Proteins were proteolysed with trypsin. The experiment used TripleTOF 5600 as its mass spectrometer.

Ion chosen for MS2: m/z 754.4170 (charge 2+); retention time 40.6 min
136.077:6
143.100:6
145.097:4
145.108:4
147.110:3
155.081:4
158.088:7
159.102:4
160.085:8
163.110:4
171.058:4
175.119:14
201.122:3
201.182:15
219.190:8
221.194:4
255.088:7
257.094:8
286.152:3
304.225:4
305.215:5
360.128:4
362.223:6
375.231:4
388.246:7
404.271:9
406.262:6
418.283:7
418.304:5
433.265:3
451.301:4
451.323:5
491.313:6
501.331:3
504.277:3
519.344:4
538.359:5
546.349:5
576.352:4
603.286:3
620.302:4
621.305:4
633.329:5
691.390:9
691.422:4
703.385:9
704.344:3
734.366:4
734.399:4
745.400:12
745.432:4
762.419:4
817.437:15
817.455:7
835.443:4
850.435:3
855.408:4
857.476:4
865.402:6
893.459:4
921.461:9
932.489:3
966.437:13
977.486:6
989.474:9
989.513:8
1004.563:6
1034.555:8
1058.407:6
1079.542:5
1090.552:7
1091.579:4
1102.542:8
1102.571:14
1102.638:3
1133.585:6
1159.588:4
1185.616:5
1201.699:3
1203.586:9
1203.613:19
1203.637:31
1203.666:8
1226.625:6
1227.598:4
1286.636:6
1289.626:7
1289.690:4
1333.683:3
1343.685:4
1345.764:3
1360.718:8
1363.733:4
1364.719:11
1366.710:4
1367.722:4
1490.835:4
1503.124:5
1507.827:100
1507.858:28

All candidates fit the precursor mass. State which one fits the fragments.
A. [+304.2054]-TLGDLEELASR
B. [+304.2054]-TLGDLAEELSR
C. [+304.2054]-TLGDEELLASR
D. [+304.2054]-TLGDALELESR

B fits best.

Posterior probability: 99%
Labelled peaks: 175.119 (y1) | 375.231 (y3) | 406.262 (b1) | 501.331 (b2-H2O) | 504.277 (y4) | 519.344 (b2) | 633.329 (y5) | 691.390 (b4) | 704.344 (y6) | 745.400 (precursor-H2O^2) | 817.437 (y7) | 989.474 (y9) | 1004.563 (b7) | 1102.571 (y10) | 1133.585 (b8) | 1507.827 (precursor)